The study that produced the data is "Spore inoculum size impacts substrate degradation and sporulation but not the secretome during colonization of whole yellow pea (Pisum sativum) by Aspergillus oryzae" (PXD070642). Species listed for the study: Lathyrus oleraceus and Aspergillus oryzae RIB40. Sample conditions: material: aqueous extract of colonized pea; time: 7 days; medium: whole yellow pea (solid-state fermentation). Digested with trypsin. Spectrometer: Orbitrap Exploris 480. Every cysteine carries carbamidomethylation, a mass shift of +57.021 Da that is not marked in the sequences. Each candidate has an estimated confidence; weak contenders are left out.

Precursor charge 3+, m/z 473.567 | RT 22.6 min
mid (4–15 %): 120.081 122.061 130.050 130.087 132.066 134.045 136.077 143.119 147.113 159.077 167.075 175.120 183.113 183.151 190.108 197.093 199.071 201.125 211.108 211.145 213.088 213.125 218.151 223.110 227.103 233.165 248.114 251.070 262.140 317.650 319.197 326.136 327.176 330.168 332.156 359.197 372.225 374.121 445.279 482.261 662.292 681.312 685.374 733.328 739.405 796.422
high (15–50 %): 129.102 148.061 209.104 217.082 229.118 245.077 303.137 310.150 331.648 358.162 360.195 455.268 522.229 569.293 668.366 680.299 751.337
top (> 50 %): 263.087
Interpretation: HATPDTGAVSYTAK (very high)
Modifications: none
Elemental formula: C61H95N17O22
Matched intensity: 41%
Bonds covered: 11 of 13
Protein: DNA, SC038 (AO090038000504, Q2U2C8)
Protein's organism: Aspergillus oryzae
Observed mass: 1417.679 Da
Residues the ladder does not order: H1-A2, P4-D5
Fragment assignments:
  129.102 y1-H2O
  130.087 y1-NH3
  136.077 imm(Y)
  147.113 y1
  201.125 y2-NH3
  209.104 b2
  218.151 y2
  303.137 b6-H2O²⁺
  310.150 b3
  319.197 y3
  331.648 b7-H2O²⁺
  482.261 y4
  522.229 b5
  569.293 y5
  662.292 b7-H2O
  668.366 y6
  680.299 b7
  733.328 b8-H2O
  739.405 y7
  751.337 b8
  796.422 y8